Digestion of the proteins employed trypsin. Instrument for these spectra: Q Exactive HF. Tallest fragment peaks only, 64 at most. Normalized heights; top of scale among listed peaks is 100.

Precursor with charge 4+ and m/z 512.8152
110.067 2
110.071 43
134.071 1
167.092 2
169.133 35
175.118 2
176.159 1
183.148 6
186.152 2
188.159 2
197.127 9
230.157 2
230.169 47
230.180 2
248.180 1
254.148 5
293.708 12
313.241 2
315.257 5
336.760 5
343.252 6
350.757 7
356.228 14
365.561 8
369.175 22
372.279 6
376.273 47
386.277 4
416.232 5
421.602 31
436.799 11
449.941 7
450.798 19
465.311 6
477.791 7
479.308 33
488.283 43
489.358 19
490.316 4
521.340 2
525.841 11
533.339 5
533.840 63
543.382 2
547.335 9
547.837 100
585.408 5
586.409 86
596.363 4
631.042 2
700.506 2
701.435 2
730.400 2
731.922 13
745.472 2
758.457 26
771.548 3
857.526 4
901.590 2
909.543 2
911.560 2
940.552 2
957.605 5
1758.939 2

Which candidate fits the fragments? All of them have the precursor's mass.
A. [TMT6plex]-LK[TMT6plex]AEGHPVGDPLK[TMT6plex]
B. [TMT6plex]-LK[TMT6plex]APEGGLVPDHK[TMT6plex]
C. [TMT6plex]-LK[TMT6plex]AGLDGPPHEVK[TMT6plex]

It's A: [TMT6plex]-LK[TMT6plex]AEGHPVGDPLK[TMT6plex]. Compare the matched b and y ions: 22 for A, 6 for B and 6 for C.

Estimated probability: 99%
Fragment annotation: 110.071: Imm-H | 169.133: internal PV-CO | 197.127: internal PV | 230.169: cleaved tag | 254.148: internal PVG | 293.708: y3++ | 315.257: a1 | 343.252: b1 | 350.757: b2++ | 365.561: b6+++ | 369.175: internal PVGD | 376.273: y1 | 386.277: b3++ | 449.941: b9+++ | 450.798: b4++ | 477.791: y7++ | 479.308: b5++ | 488.283: b10+++ | 489.358: y2 | 547.837: b6++ | 586.409: y3 | 596.363: b7++ | 700.506: b2 | 701.435: y4 | 731.922: b10++ | 758.457: y5 | 771.548: b3 | 857.526: y6 | 957.605: b5